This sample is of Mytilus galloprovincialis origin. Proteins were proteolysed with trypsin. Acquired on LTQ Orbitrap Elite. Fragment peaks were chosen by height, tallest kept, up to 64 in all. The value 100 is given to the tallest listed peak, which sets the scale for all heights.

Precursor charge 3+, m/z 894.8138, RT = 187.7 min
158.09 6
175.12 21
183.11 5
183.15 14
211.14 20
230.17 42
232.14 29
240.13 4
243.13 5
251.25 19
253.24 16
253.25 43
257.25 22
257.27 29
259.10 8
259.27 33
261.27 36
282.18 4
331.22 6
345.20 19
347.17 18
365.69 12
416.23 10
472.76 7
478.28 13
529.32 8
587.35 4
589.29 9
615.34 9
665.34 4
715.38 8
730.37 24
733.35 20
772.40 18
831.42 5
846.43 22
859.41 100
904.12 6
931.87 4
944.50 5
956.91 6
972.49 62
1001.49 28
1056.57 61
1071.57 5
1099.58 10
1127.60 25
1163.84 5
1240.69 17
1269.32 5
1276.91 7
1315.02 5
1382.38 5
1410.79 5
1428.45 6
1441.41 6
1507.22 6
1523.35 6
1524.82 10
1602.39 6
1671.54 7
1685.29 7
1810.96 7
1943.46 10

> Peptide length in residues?
23 residues.

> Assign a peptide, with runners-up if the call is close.
1. (tmt)-TFHDELVSNGLLAPLIGSIEGDR - very high, 99%

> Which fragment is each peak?
b5+ 859.41, b6+ 972.49, y10+ 1056.57, intact tag 230.17, y11+ 1127.60, b4+ 730.37, y8+ 846.43, y1+ 175.12, int(PL) 211.14, y7+ 733.35, y3+ 347.17, y12+ 1240.69, int(PL-CO) 183.15, b2+ 478.28, b4++ 365.69, y15+ 1524.82, b3+ 615.34, y5+ 589.29, int(SNG) 259.10, y1-NH3+ 158.09, b1+ 331.22, y14+ 1410.79, b7+ 1071.57, a6+ 944.50, int(EL) 243.13, a5+ 831.42, int(LAP) 282.18, b10++ 665.34, a3+ 587.35
Another precursor seems to contribute: (tmt)-DAIADGLVDLLK(tmt)PSVEEIDGR [z=3] - y2+ 232.14, b2+ 416.23, b3+ 529.32, b5+ 715.38, b6+ 772.40, y9+ 1001.49, b9+ 1099.58